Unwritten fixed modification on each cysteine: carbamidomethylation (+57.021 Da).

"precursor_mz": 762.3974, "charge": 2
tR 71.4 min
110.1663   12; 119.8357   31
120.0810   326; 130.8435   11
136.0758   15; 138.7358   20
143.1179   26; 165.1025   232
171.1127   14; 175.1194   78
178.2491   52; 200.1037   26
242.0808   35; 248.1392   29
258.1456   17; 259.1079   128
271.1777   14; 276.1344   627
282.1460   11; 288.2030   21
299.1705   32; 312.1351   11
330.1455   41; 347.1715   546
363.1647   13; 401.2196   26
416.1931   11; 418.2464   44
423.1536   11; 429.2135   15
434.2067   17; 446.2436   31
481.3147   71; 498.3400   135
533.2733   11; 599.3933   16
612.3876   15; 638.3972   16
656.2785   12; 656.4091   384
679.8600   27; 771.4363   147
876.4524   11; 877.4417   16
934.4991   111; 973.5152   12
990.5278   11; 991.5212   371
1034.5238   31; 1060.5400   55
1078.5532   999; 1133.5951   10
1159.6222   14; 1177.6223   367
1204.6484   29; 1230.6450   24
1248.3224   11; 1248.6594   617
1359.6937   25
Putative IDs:
  FQAVSGYDGTPLLR: firm, 99%
Elemental formula: C69H106N18O21
Monoisotopic mass: 1522.7780 Da
Cleavages seen: 11 of 13
Stretches of unproven order: F1-Q2, P11-L12
Annotation:
imm(F)	120.08
imm(Y)	136.08
internal AV-28	143.12
internal AV	171.11
y1	175.12
internal QA	200.10
a2	248.14
internal AVS	258.15
b2-17	259.11
y2-17	271.18
b2	276.13
y2	288.20
internal QAV	299.17
b3-17	330.15
b3	347.17
a4	418.25
internal SGYD	423.15
b4-17	429.21
b4	446.24
y4-17	481.31
y4	498.34
b5	533.27
y5	599.39
y6-18	638.40
y6	656.41
y13-18^2	679.86
y7	771.44
y8	934.50
y9-18	973.52
y9	991.52
y10-18	1060.54
y10	1078.55
y11	1177.62
y12-18	1230.65
y12	1248.66
y13-17	1359.69

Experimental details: Species sampled: Moorella thermoacetica ATCC 39073. Sample details: strain: ATCC 39073. Protease used: trypsin. Tandem mass spectra were obtained on Orbitrap Fusion Lumos by means of HCD fragmentation.